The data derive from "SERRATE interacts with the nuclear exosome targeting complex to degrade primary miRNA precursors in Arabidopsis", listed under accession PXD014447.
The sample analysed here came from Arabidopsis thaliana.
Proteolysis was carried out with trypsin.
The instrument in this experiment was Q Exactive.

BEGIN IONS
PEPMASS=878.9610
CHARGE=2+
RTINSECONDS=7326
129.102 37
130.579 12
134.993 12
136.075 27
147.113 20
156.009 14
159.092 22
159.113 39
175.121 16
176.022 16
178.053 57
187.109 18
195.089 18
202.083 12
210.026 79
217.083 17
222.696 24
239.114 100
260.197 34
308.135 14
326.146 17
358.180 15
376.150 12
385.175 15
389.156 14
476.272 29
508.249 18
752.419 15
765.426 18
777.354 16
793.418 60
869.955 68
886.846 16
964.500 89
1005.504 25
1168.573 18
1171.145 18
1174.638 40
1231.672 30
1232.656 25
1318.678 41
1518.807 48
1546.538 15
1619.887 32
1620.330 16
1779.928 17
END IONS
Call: HTSLSGPIPDYISELK
Probability correct: 99%
Error: +1.8 ppm
Explained intensity: 54%
Bond coverage: 9 of 15
Order taken from the database: H1-T2, L4-G6, P7-I8, P9-D10, S13-E14
Fragment matches: 147.113 y1 | 260.197 y2 | 476.272 y4 | 752.419 y6 | 964.500 y8 | 1174.638 y10 | 1518.807 y14 | 239.114 b2 | 326.146 b3 | 793.418 b8 | 1005.504 b10 | 1168.573 b11 | 129.102 y1-H2O | 308.135 b3-H2O | 508.249 b5-H2O | 765.426 a8 | 869.955 p-H2O++ | 217.083 SE internal | 376.150 PDY internal | 136.075 Imm-Y